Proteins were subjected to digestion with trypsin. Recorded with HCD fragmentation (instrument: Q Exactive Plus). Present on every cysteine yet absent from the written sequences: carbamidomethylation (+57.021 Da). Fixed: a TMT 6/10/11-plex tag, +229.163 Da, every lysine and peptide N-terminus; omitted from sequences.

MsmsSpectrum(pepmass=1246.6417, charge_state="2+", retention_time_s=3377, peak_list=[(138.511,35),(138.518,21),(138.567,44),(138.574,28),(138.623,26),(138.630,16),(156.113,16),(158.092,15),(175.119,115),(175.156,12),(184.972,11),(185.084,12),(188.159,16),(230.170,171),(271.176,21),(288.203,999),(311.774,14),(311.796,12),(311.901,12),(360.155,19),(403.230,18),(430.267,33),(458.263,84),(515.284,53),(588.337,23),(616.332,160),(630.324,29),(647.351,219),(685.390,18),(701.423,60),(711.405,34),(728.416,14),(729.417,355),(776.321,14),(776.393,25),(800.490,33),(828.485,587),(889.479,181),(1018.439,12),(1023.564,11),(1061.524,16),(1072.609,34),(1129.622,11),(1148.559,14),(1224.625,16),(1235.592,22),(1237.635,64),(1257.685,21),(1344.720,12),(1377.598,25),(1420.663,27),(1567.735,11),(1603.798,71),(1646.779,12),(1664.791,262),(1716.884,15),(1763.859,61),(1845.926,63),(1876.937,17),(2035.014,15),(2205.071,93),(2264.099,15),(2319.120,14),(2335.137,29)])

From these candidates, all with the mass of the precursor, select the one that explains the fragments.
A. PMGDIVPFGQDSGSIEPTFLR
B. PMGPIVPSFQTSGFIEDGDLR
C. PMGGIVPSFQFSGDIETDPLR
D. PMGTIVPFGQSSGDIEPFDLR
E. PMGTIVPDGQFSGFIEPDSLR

D
How many b and y ions does each candidate match? 7 for A, 7 for B, 7 for C, 28 for D and 13 for E.

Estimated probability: 99%
Identified fragments: 288.203 = y2; 828.485 = b6; 729.417 = b5; 1664.791 = y15; 647.351 = y5; 889.479 = y7; 230.170 = cleaved tag; 616.332 = b4; 175.119 = y1; 2205.071 = b19; 458.263 = b2; 1603.798 = b14; 1237.635 = parent-H2O^2; 1845.926 = b16; 1763.859 = y16; 701.423 = a5; 515.284 = b3; 1072.609 = b8; 711.405 = b5-H2O; 430.267 = a2; 800.490 = a6; 630.324 = y5-NH3; 1420.663 = y13; 776.393 = y6; 588.337 = a4; 1235.592 = y11; 1257.685 = b10; 271.176 = y2-NH3; 360.155 = internal PFD; 403.230 = y3; 1876.937 = y17; 1061.524 = y9; 2035.014 = y19; 158.092 = y1-NH3; 1716.884 = b15; 1148.559 = y10; 1646.779 = y15-H2O; 1344.720 = b11; 1129.622 = b9; 1567.735 = y14